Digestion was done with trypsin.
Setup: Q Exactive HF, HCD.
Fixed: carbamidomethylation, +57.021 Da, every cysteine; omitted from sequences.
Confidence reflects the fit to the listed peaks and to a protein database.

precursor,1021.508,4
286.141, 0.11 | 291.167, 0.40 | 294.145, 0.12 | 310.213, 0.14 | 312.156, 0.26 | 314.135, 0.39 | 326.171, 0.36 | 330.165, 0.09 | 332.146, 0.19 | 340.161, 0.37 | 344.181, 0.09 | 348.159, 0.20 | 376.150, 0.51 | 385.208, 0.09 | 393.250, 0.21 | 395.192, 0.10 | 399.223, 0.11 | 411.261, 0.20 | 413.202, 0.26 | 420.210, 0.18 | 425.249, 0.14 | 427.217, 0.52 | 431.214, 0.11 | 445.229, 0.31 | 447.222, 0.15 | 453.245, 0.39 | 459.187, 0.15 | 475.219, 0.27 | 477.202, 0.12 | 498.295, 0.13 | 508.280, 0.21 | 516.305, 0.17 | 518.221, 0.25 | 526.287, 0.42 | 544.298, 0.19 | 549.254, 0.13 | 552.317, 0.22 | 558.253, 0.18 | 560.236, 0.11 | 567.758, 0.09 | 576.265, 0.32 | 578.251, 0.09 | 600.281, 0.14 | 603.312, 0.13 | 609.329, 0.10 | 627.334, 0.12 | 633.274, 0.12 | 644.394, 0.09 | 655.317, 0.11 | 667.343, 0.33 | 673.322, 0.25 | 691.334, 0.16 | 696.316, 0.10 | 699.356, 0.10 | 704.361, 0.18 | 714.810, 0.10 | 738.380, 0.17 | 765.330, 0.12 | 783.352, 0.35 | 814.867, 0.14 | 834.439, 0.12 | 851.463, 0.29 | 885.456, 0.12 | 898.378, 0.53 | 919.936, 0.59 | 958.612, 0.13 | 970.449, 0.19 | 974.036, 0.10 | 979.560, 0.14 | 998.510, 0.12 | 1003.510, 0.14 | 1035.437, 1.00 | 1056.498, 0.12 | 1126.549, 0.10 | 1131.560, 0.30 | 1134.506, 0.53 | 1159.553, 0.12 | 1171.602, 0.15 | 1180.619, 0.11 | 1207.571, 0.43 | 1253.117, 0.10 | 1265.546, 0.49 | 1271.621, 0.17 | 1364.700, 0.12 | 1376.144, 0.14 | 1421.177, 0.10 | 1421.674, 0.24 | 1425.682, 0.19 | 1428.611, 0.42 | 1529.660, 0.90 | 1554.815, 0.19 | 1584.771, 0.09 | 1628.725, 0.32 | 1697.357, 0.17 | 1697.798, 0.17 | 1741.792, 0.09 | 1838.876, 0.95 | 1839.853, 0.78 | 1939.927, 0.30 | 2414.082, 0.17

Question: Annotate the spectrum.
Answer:
m/z 1035.44: y9
m/z 1838.88: y16
m/z 1529.66: y13
m/z 919.94: y16++
m/z 898.38: y8
m/z 1134.51: y10
m/z 427.22: b4-H2O
m/z 376.15: int(PDY)
m/z 1265.55: y11
m/z 1207.57: y21++
m/z 1428.61: y12
m/z 526.29: b5-H2O
m/z 291.17: y3
m/z 453.25: int(PQNL)
m/z 314.14: int(TET-H2O)
m/z 340.16: int(PQN)
m/z 326.17: b3-H2O
m/z 783.35: y7
m/z 667.34: int(PQNLVD)
m/z 576.27: int(PDYVT)
m/z 1628.73: y14
m/z 445.23: b4
m/z 1131.56: y30+++
m/z 1939.93: y17
m/z 475.22: int(PDYV)
m/z 312.16: int(ETV-H2O)
m/z 673.32: b6-H2O
m/z 518.22: y9++
m/z 1421.67: y25++ 13C
m/z 552.32: int(PQNLV)
m/z 348.16: int(TVM(ox))
m/z 411.26: int(VTPL)
m/z 332.15: int(TET)
m/z 544.30: b5
m/z 970.45: y17++
m/z 420.21: y4
m/z 1271.62: y22++
m/z 516.31: a5
m/z 691.33: b6
m/z 1171.60: b21++
m/z 814.87: y14++
m/z 310.21: int(PLV)
m/z 549.25: y5
m/z 1364.70: b13-CH4SO
m/z 765.33: y13++
m/z 633.27: y11++
m/z 627.33: b6-CH4SO
m/z 477.20: int(ETVM(ox))
m/z 431.21: int(TETV)
m/z 286.14: int(VDA)
m/z 399.22: int(LVDA)
m/z 714.81: y12++
m/z 696.32: y6
m/z 1126.55: b10-NH3
m/z 1421.18: y25++
m/z 1741.79: y15
m/z 567.76: y10++
m/z 344.18: b3
m/z 330.17: int(ETV)

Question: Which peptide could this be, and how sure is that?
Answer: LTETVM(ox)PQNLVDALKPDYVTPLVTYMVHDSFEESGK [very high, 99%]